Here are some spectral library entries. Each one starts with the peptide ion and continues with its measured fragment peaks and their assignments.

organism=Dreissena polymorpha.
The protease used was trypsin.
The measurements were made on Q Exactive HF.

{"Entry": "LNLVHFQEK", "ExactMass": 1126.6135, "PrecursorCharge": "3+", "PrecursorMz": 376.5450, "msms": {"84.04": [27, "E-18 immonium"], "84.08": [145, "K-17 immonium"], "86.10": [999, "L/I immonium"], "87.06": [16, "N immonium"], "88.04": 40, "102.06": [28, "E immonium"], "110.07": [227, "H immonium"], "114.09": 13, "120.08": [99, "F immonium"], "129.10": [143, "y1-18"], "130.09": [75, "y1-17"], "138.09": 12, "141.10": 16, "147.11": [81, "y1"], "149.02": 39, "155.12": 49, "165.10": 14, "166.06": 17, "175.12": 34, "183.11": 160, "185.16": 64, "194.08": 11, "200.14": [318, "a2"], "211.11": [54, "b2-17"], "213.61": 18, "213.64": 25, "220.11": 13, "228.13": [136, "b2"], "237.13": [67, "int. VH"], "240.13": 15, "257.14": [32, "int. HF-28"], "258.15": [80, "y2-18"], "265.15": 12, "272.17": 16, "276.13": 25, "276.16": [39, "y2"], "282.18": 32, "284.14": 14, "285.13": [101, "int. HF"], "327.20": [13, "int. NLV"], "344.67": [164, "y5(2+)"], "350.22": [25, "int. LVH"], "384.20": [33, "int. VHF"], "386.20": [56, "y3-18"], "387.19": [58, "y3-17"], "394.21": [37, "y6(2+)"], "395.18": 59, "399.20": 31, "404.21": [51, "y3"], "405.18": [27, "int. FQE"], "413.19": [31, "int. HFQ"], "447.24": 15, "472.29": 51, "490.30": 29, "499.26": [17, "y8-17(2+)"], "512.26": [12, "int. VHFQ"], "516.24": 11, "542.24": [43, "int. HFQE"], "551.28": [182, "y4"], "560.25": 13, "670.33": [14, "y5-18"], "688.34": [139, "y5"], "787.41": [67, "y6"], "797.39": 29}}
ID confidence: 0.99

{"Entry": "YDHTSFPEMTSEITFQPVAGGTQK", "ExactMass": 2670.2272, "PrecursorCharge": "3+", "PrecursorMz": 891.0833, "msms": {"197.13": [64, "int. PV"], "199.07": [36, "int. SE-18"], "199.11": [44, "int. PE-28"], "215.14": [46, "int. IT"], "217.08": [68, "int. SE"], "221.13": [115, "int. TF-28"], "227.10": [130, "int. PE"], "249.12": [66, "int. TF"], "268.16": [36, "int. PVA"], "269.12": 41, "276.13": [73, "int. FQ"], "286.15": 51, "289.16": 40, "358.14": [46, "int. PEM"], "376.22": [40, "y3"], "379.21": [54, "y8(2+)"], "416.16": [53, "b3"], "433.24": [57, "y4"], "441.18": 53, "459.19": [40, "int. PEMT"], "472.25": [38, "y5-18"], "490.26": [221, "y5"], "517.21": [50, "b4"], "543.29": [39, "y6-18"], "554.72": [43, "b9(2+)"], "561.30": [279, "y6"], "575.32": 53, "586.23": [48, "b5-18"], "604.24": [46, "b5"], "611.32": 38, "630.75": 42, "631.26": 43, "660.36": [68, "y7"], "675.27": [47, "int. PEMTSE"], "705.29": 41, "733.29": [200, "b6-18"], "739.41": [64, "y8-18"], "751.30": [223, "b6"], "757.42": [999, "y8"], "867.47": [84, "y9-18"], "868.46": [217, "y9-17"], "885.48": [78, "y9"], "920.97": 39, "921.47": 61, "935.49": 52, "977.38": 169, "1032.55": [191, "y10"], "1051.01": 40, "1051.52": 60, "1100.54": 80, "1108.43": [85, "b9"], "1109.46": 38, "1116.59": 31, "1133.59": [228, "y11"], "1191.48": [46, "b10-18"], "1193.59": 40, "1194.08": 73, "1209.48": [42, "b10"], "1246.69": [81, "y12"], "1307.64": 42, "1407.55": [44, "b12-18"], "1408.56": [53, "b12-18+i"], "1425.56": [108, "b12"], "1538.64": [45, "b13"]}}
ID confidence: 0.99